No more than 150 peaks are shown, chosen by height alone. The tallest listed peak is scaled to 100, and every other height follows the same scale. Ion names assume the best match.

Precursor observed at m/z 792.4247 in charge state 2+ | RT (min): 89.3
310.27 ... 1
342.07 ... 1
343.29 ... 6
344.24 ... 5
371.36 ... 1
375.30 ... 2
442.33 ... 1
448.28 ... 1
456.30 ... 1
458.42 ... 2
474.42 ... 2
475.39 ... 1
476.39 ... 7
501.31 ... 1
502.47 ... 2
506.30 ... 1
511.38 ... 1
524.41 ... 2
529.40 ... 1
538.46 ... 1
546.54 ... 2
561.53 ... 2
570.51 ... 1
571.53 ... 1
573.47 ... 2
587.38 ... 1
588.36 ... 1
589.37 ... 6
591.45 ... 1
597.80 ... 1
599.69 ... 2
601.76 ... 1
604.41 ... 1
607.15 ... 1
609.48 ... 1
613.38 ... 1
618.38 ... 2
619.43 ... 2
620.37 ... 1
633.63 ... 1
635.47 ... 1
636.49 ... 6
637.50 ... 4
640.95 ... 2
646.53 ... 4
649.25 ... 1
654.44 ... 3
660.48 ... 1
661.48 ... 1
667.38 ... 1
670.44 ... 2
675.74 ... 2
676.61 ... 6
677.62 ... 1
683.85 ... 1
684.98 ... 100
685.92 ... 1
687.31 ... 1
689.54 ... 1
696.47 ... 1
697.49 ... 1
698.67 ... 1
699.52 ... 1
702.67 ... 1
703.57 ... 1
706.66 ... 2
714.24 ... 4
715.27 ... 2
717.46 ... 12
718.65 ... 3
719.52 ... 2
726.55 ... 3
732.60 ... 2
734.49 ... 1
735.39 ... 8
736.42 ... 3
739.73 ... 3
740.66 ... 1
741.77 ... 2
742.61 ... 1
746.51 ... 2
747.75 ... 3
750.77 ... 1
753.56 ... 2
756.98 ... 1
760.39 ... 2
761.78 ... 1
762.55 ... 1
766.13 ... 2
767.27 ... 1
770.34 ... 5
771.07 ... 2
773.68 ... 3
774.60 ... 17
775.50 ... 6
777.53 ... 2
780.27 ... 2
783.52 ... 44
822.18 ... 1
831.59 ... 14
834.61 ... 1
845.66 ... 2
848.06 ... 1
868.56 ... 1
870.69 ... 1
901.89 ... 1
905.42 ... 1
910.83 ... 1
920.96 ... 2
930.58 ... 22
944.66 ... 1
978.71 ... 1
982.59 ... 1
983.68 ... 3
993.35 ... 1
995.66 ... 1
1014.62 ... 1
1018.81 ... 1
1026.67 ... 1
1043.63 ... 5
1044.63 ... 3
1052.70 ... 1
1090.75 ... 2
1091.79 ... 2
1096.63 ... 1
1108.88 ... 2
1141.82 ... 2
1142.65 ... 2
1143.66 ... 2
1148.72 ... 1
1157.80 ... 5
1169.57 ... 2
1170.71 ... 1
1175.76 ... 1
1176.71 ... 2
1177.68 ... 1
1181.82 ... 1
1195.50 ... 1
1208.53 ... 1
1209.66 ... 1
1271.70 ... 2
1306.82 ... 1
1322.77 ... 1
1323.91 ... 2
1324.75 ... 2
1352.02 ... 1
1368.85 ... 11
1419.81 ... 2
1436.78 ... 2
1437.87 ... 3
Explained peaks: [(476.39, "y4"), (589.37, "y5 +L"), (717.46, "y6 +Q"), (831.59, "y7 +N"), (930.58, "y8 +V"), (1043.63, "y9 +I"), (1157.80, "y10 +N"), (1271.70, "y11 +N"), (1368.85, "y12 +P"), (684.98, "y12++"), (654.44, "b6"), (753.56, "b7 +V"), (1324.75, "b12"), (1437.87, "b13 +L"), (524.41, "b5-NH3"), (1091.79, "b10-NH3"), (1419.81, "b13-H2O"), (783.52, "precursor-H2O++"), (718.65, "y6 isotope"), (1044.63, "y9 isotope")]
Best match: NTPNNIVNQLSELK (high)
Modified residues: none | Formula: C67H114N20O24 | Calculated monoisotopic mass: 1582.8315 Da | Precursor mass error: +2.1 ppm | Intensity explained: 51% | Bond coverage: 11 of 13 | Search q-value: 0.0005 | Protein: D-alanyl carrier protein (dltC, P39579) | Position in protein: 65-78 | Measured neutral mass: 1582.835 Da | Order taken from the database: N1-T2, S11-E12

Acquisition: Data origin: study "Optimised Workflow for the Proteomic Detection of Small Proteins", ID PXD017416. The sample was prepared from Bacillus subtilis subsp. subtilis str. 168. Experimental condition: strain: 168 trp+; material: cells; extract: trypsin digest; method: LTQ Orbitrap Elite, CID. The peptides come from proteins digested with trypsin. Fragmentation was carried out by CID. Fragment tolerance: 0.5 m/z.